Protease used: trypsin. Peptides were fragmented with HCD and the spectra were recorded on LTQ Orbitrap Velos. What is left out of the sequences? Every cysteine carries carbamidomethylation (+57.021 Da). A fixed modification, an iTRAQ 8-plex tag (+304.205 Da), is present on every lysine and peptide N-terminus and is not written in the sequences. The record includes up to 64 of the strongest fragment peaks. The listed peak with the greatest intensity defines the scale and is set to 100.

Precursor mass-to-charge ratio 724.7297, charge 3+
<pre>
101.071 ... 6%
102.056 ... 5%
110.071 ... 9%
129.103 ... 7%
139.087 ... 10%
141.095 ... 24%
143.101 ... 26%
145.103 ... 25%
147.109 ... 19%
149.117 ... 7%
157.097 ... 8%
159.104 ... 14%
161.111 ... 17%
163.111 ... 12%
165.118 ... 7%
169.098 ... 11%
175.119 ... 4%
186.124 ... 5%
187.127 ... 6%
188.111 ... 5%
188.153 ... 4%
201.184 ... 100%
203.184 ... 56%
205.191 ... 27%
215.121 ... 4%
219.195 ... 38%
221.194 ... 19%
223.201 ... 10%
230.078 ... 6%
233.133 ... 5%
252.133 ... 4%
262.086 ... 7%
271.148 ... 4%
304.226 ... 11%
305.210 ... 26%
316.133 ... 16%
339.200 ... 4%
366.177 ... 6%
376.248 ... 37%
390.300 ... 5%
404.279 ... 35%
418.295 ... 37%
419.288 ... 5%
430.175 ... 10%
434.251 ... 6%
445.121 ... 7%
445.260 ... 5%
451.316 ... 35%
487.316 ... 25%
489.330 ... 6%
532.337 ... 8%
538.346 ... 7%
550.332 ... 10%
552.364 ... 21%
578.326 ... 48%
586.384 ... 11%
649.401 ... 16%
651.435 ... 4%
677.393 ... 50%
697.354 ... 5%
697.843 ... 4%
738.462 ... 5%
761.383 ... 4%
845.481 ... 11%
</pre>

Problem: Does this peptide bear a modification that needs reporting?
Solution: Yes, it has oxidation on M6.

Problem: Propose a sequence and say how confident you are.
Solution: LCVPAM[+15.9949]NVNDSVTK (fairly high, 90%)

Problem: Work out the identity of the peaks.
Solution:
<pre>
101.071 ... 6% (?)
102.056 ... 5% (?)
110.071 ... 9% (?)
129.103 ... 7% (?)
139.087 ... 10% (?)
141.095 ... 24% (?)
143.101 ... 26% (?)
145.103 ... 25% (?)
147.109 ... 19% (?)
149.117 ... 7% (?)
157.097 ... 8% (?)
159.104 ... 14% (?)
161.111 ... 17% (?)
163.111 ... 12% (?)
165.118 ... 7% (?)
169.098 ... 11% (?)
175.119 ... 4% (?)
186.124 ... 5% (?)
187.127 ... 6% (?)
188.111 ... 5% (?)
188.153 ... 4% (?)
201.184 ... 100% (?)
203.184 ... 56% (?)
205.191 ... 27% (?)
215.121 ... 4% (?)
219.195 ... 38% (?)
221.194 ... 19% (?)
223.201 ... 10% (?)
230.078 ... 6% (?)
233.133 ... 5% (?)
252.133 ... 4% (?)
262.086 ... 7% (?)
271.148 ... 4% (?)
304.226 ... 11% (?)
305.210 ... 26% (intact tag)
316.133 ... 16% (PAM[+15.9949] internal)
339.200 ... 4% (?)
366.177 ... 6% (?)
376.248 ... 37% (?)
390.300 ... 5% (a1)
404.279 ... 35% (?)
418.295 ... 37% (b1)
419.288 ... 5% (?)
430.175 ... 10% (PAM[+15.9949]N internal)
434.251 ... 6% (?)
445.121 ... 7% (?)
445.260 ... 5% (?)
451.316 ... 35% (y1)
487.316 ... 25% (?)
489.330 ... 6% (?)
532.337 ... 8% (?)
538.346 ... 7% (?)
550.332 ... 10% (a2)
552.364 ... 21% (y2)
578.326 ... 48% (b2)
586.384 ... 11% (?)
649.401 ... 16% (a3)
651.435 ... 4% (y3)
677.393 ... 50% (b3)
697.354 ... 5% (?)
697.843 ... 4% (?)
738.462 ... 5% (y4)
761.383 ... 4% (?)
845.481 ... 11% (b5)
</pre>

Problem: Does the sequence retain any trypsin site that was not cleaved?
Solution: None.